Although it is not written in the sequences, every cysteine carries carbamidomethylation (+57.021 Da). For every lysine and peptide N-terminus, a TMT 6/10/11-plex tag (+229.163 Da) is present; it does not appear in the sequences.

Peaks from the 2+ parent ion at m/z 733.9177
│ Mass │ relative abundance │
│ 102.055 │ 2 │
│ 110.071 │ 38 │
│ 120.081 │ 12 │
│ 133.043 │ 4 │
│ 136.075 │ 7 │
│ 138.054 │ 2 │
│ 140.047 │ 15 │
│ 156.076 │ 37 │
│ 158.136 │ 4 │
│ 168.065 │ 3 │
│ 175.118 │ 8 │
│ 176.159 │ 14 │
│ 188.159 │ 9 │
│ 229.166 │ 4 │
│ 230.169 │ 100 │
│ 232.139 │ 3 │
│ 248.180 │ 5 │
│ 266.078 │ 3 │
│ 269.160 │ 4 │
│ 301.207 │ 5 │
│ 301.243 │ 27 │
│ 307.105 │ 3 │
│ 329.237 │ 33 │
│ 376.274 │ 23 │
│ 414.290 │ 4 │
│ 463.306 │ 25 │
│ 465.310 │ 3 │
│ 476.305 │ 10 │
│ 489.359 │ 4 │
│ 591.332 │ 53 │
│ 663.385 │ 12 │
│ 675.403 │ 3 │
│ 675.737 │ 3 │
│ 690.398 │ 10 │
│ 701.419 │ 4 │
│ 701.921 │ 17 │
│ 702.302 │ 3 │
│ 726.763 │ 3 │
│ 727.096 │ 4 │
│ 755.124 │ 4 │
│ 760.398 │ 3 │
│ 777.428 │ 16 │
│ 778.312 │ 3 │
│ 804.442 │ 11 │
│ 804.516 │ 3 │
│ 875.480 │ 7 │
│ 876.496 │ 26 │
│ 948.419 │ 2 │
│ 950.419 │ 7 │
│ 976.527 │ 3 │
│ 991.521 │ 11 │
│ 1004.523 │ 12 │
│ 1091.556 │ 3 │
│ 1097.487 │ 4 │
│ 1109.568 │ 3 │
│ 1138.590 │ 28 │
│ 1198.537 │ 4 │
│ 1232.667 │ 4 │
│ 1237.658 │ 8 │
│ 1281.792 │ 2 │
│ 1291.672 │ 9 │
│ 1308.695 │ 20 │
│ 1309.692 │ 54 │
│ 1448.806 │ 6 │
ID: VFDVNAESK (0.99)
Theoretical neutral mass: 1465.8182 Da | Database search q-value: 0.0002 | From protein: Phosphodiesterase (NEMVEDRAFT_v1g110219, A7S9Q1) | Precursor neutral mass: 1465.821 Da
Assigned peaks: 102.06 immonium E, 120.08 immonium F, 230.17 whole tag, 301.24 a1, 329.24 b1, 376.27 y1, 463.31 y2, 476.31 b2, 591.33 b3, 663.39 y4, 690.40 b4, 760.40 y5-NH3, 777.43 y5, 804.44 b5, 875.48 b6, 876.50 y6, 976.53 a7, 991.52 y7, 1004.52 b7, 1091.56 b8, 1138.59 y8

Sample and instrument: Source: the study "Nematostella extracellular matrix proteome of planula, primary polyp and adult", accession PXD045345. Organism(s): Nematostella vectensis. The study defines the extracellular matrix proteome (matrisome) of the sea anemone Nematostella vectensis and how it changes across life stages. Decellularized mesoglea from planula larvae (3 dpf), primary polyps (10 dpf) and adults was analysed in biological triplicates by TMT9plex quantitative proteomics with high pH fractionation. Experimental condition: material: decellularized mesoglea (extracellular matrix). Digestion was done with trypsin. Acquisition was done on Q Exactive.